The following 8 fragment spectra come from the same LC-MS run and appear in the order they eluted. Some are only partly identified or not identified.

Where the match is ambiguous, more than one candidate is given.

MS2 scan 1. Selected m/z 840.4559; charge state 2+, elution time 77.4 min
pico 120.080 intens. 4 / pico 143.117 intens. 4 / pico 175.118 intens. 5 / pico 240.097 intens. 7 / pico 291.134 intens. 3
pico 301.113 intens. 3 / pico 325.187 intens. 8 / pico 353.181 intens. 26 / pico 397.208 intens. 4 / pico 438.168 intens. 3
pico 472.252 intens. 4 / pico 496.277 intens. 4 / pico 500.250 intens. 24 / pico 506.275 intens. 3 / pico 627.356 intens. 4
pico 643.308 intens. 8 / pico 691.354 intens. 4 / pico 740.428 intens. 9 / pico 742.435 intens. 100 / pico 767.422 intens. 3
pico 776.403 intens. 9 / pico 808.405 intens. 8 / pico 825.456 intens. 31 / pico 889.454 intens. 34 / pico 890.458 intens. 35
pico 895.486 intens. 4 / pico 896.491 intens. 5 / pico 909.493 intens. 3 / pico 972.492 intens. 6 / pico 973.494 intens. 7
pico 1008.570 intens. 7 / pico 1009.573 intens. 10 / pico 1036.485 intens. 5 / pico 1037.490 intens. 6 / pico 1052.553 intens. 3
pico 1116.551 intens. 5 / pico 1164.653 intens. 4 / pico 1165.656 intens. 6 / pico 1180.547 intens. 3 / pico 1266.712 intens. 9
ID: GIDGATGVLQTAVVSYK selected as M+1 [probable]
Calculated monoisotopic mass: 1677.8938 Da
Share of listed intensity explained: 12%
Protein's organism: Pisum sativum
Assigned peaks: 143.117 is a2; 397.208 is y3; 496.277 is y4; 767.422 is y7; 895.486 is y8; 896.491 is y8 isotope; 1008.570 is y9; 1009.573 is y9 isotope; 1164.653 is y11; 1165.656 is y11 isotope

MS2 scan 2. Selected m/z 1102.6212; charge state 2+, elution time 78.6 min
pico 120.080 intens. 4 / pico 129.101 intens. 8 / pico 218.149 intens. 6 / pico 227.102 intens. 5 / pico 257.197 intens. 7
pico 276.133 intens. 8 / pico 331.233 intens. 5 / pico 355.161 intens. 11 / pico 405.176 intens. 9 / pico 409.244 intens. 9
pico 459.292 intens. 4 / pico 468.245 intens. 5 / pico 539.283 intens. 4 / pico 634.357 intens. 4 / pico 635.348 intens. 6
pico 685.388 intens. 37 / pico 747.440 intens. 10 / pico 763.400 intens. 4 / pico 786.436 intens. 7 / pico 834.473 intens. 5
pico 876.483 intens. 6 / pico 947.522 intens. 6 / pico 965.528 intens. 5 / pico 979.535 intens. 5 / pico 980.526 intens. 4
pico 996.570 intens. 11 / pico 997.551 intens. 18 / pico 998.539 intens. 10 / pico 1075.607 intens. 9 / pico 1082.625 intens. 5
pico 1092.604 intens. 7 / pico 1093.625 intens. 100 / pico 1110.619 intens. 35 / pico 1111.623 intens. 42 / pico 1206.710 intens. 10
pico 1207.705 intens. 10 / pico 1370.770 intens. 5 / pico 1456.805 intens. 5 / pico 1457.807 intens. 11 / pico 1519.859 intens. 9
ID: KKFETLSYLPPLTPEQLAK selected as M+1 [confident]
Calculated monoisotopic mass: 2202.2300 Da
Share of listed intensity explained: 80%
Protein's organism: Pisum sativum
Assigned peaks: 120.080 is imm. F; 129.101 is y1-H2O; 218.149 is y2; 227.102 is PE internal; 257.197 is b2; 331.233 is y3; 355.161 is PEQ internal; 409.244 is PPLT internal; 459.292 is y4; 468.245 is PEQL internal; 539.283 is PEQLA internal; 634.357 is b5; 685.388 is y6; 747.440 is b6; 786.436 is y7; 834.473 is b7; 996.570 is y9; 1075.607 is y10-H2O; 1082.625 is a9; 1092.604 is b9-H2O; 1093.625 is y10; 1110.619 is b9; 1111.623 is b9 isotope; 1206.710 is y11; 1207.705 is y11 isotope; 1456.805 is y13; 1457.807 is y13 isotope

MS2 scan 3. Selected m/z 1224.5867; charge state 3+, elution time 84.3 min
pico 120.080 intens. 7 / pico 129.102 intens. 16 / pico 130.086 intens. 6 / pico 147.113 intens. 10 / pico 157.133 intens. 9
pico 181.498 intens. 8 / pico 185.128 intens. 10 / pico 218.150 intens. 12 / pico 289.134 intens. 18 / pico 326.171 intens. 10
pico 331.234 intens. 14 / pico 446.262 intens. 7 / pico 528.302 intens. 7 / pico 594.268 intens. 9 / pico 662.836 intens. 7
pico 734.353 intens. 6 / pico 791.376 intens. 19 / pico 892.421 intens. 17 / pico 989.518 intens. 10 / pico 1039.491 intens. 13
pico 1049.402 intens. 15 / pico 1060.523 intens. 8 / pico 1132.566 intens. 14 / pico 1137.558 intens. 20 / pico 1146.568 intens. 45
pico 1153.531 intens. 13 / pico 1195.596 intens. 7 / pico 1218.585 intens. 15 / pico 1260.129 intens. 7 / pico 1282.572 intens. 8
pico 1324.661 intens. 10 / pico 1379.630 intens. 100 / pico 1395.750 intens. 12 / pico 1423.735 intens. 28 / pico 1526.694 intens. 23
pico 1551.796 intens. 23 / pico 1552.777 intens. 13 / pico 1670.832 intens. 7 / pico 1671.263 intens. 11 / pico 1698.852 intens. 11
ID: LATSGANFARAYTVQFGTC(cam)KFPENFTGC(cam)QDLAK selected as M+1 [confident]
Calculated monoisotopic mass: 3669.7344 Da
Share of listed intensity explained: 79%
Protein's organism: Pisum sativum
Assigned peaks: 120.080 is imm. F; 129.102 is y1-H2O; 130.086 is y1-NH3; 147.113 is y1; 157.133 is a2; 185.128 is b2; 218.150 is y2; 289.134 is C(cam)K internal; 331.234 is y3; 446.262 is y4; 662.836 is b13++; 734.353 is y6; 791.376 is y7; 892.421 is y8; 989.518 is b10; 1039.491 is y9; 1137.558 is b21-H2O++; 1146.568 is b21++; 1153.531 is y10; 1218.585 is parent-NH3+++; 1282.572 is y11; 1324.661 is b13; 1379.630 is y12; 1423.735 is b14; 1526.694 is y13; 1551.796 is b15; 1698.852 is b16

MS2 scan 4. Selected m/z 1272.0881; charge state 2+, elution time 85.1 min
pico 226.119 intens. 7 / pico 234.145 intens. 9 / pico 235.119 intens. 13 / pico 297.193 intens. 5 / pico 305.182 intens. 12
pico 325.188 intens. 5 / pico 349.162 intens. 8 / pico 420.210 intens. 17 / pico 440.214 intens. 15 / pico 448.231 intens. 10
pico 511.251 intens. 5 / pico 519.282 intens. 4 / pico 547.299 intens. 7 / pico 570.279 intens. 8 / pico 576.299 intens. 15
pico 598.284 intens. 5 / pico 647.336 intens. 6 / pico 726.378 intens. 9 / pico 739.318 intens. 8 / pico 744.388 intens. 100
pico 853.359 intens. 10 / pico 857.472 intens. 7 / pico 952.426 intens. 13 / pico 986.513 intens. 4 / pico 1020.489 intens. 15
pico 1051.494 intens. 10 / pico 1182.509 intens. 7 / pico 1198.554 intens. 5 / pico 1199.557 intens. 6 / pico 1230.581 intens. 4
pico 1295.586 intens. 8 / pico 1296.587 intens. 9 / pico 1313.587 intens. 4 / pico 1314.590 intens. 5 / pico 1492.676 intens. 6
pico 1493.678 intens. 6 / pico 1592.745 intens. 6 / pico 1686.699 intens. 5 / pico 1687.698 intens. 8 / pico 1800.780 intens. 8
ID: N(deam)NAGFPHNVVFDEDEIPAGVDASK [likely]; alternatively NN(deam)AGFPHNVVFDEDEIPAGVDASK [unlikely]; alternatively NNAGFPHN(deam)VVFDEDEIPAGVDASK [unlikely]
Assigned peaks under the best match: 226.119 is PAG internal; 234.145 is y2; 235.119 is PH internal; 305.182 is y3; 325.188 is PAGV internal; 349.162 is PHN internal; 420.210 is y4; 440.214 is PAGVD internal; 448.231 is PHNV internal; 511.251 is PAGVDA internal; 519.282 is y5; 547.299 is PHNVV internal; 576.299 is y6; 647.336 is y7; 726.378 is y8-H2O; 739.318 is b7; 744.388 is y8; 853.359 is b8; 857.472 is y9; 952.426 is b9; 986.513 is y10; 1051.494 is b10; 1198.554 is b11; 1199.557 is b11 isotope; 1230.581 is y12; 1295.586 is b12-H2O; 1296.587 is b12-H2O isotope; 1313.587 is b12; 1314.590 is b12 isotope; 1492.676 is y14; 1493.678 is y14 isotope; 1686.699 is b15; 1687.698 is b15 isotope

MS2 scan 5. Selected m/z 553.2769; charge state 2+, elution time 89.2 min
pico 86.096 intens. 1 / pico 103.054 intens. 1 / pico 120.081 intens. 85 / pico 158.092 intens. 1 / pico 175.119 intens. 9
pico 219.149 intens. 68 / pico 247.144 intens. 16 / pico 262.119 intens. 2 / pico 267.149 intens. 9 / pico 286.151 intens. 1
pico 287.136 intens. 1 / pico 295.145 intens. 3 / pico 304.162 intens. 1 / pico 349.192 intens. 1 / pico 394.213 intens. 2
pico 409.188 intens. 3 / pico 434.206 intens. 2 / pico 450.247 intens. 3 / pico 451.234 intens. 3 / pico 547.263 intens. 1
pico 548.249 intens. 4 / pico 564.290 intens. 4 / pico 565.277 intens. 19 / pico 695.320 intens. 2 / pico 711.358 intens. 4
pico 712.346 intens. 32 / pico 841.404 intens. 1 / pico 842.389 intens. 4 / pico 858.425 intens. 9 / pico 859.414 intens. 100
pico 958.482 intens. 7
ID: FVFFNFQ(deam)R [confident]
Calculated monoisotopic mass: 1104.5393 Da
Share of listed intensity explained: 94%
Assigned peaks: 120.081 is imm. F; 158.092 is y1-NH3; 175.119 is y1; 219.149 is a2; 247.144 is b2; 262.119 is FN internal; 267.149 is FF-CO internal; 286.151 is y2-H2O; 287.136 is y2-NH3; 295.145 is FF internal; 304.162 is y2; 394.213 is b3; 409.188 is FFN internal; 434.206 is y3-NH3; 451.234 is y3; 547.263 is y4-H2O; 548.249 is y4-NH3; 565.277 is y4; 695.320 is y5-NH3; 712.346 is y5; 842.389 is y6-NH3; 859.414 is y6; 958.482 is y7

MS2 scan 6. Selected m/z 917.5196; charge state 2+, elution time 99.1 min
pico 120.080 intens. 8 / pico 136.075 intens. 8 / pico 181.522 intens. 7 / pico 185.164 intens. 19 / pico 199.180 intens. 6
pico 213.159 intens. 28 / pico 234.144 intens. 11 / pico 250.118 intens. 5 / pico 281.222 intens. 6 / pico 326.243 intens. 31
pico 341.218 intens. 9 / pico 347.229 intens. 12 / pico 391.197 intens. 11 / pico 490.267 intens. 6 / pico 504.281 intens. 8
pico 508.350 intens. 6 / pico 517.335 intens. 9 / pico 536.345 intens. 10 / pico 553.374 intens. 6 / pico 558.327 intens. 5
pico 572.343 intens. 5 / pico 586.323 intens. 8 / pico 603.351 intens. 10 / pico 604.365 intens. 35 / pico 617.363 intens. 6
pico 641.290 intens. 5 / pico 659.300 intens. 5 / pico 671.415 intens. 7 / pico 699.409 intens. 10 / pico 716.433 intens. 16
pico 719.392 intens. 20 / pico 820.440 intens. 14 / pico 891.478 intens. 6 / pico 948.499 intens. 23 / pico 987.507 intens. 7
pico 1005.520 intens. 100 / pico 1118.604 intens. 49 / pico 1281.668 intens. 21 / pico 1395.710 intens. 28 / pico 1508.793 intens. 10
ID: VLLLNYIGGATN(deam)SGILSK [confident]
Calculated monoisotopic mass: 1833.0248 Da
Share of listed intensity explained: 84%
Protein's organism: Pisum sativum
Assigned peaks: 136.075 is imm. Y; 185.164 is a2; 213.159 is b2; 234.144 is y2; 326.243 is b3; 341.218 is LLN internal; 347.229 is y3; 391.197 is LNY internal; 504.281 is LLNY internal; 517.335 is y5; 536.345 is b5-NH3; 553.374 is b5; 604.365 is y6; 699.409 is b6-NH3; 716.433 is b6; 719.392 is y7; 820.440 is y8; 891.478 is y9; 948.499 is y10; 987.507 is y11-H2O; 1005.520 is y11; 1118.604 is y12; 1281.668 is y13; 1395.710 is y14; 1508.793 is y15

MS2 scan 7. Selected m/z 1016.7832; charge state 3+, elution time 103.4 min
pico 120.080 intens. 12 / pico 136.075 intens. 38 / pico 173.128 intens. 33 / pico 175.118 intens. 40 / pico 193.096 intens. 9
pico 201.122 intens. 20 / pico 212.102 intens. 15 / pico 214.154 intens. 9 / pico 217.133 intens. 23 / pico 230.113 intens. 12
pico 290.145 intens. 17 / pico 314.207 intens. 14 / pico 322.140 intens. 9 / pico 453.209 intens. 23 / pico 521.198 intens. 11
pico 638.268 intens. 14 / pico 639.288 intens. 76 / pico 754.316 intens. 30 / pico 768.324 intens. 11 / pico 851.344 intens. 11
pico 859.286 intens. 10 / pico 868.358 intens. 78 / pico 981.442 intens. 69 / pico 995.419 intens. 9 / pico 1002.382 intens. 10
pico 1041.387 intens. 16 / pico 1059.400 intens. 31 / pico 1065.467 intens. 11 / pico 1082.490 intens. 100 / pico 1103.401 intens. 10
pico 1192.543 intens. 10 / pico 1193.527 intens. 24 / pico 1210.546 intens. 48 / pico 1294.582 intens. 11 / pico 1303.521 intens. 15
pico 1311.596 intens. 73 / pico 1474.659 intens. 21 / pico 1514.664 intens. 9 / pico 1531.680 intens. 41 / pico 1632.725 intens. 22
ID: SILC(cam)M(diox)M(ox)MSGPFLTGYTQTLNDWYDR [unlikely]; alternatively SILC(cam)MM(diox)M(ox)SGPFLTGYTQTLNDWYDR [unlikely]; alternatively SILC(cam)M(diox)MM(ox)SGPFLTGYTQTLNDWYDR [unlikely]
Protein's organism: Pisum sativum
Assigned peaks under the best match: 120.080 is imm. F; 136.075 is imm. Y; 173.128 is a2; 175.118 is y1; 201.122 is b2; 212.102 is TQ-H2O internal; 230.113 is TQ internal; 290.145 is y2; 314.207 is b3; 322.140 is TGY internal; 453.209 is y3; 639.288 is y4; 754.316 is y5; 851.344 is b7-CH4SO; 868.358 is y6; 981.442 is y7; 1002.382 is b8; 1041.387 is b9-H2O; 1059.400 is b9; 1065.467 is y8-NH3; 1082.490 is y8; 1192.543 is y9-H2O; 1193.527 is y9-NH3; 1210.546 is y9; 1303.521 is b11; 1311.596 is y10; 1474.659 is y11; 1514.664 is y12-NH3; 1531.680 is y12; 1632.725 is y13

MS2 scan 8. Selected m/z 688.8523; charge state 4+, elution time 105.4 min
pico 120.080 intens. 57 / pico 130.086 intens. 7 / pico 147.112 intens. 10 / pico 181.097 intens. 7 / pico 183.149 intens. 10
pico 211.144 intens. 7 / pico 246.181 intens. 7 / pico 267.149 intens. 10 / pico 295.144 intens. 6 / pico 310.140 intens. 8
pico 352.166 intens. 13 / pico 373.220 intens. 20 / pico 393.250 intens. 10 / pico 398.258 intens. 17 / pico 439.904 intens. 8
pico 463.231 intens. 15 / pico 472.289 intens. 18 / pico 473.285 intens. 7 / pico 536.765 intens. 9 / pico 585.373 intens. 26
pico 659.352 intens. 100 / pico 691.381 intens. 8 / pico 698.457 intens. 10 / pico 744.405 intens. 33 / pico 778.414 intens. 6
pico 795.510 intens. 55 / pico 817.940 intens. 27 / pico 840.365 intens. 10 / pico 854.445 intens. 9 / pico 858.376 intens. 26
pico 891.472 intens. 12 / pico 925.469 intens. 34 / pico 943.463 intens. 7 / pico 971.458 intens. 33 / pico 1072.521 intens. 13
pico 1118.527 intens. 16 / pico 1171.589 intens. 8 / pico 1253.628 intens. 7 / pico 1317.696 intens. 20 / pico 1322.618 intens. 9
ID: TVHNN(deam)FSGLFFGIPFTRPNPDFVK [possible]; alternatively TVHN(deam)NFSGLFFGIPFTRPNPDFVK [possible]
Protein's organism: Pisum sativum
Assigned peaks under the best match: 120.080 is imm. F; 130.086 is y1-NH3; 147.112 is y1; 183.149 is IP-CO internal; 211.144 is IP internal; 246.181 is y2; 267.149 is FF-CO internal; 295.144 is FF internal; 352.166 is FFG internal; 393.250 is y3; 439.904 is y11+++; 659.352 is y11++; 744.405 is y13++; 817.940 is y14++; 840.365 is b8-H2O; 858.376 is b8; 891.472 is y15++; 943.463 is a9; 971.458 is b9; 1118.527 is b10; 1317.696 is y11; 1322.618 is b12

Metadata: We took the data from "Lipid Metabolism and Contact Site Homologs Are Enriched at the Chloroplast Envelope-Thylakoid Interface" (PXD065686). In terms of species, the sample is from Lathyrus oleraceus. The study asks how lipids move from the chloroplast envelope to the thylakoid membrane, testing for direct membrane contacts. Pea chloroplast membranes were split into inner envelope and thylakoid fractions and then separated on continuous sucrose gradients. Serial gradient fractions were profiled by proteomics to find proteins enriched in an intermediate-density membrane population. Experimental condition: material: chloroplast membrane fraction; extract: sucrose gradient membrane fraction, in-gel tryptic digest. Peptides were generated by digestion with trypsin. Measurements were performed with Orbitrap Eclipse as the instrument.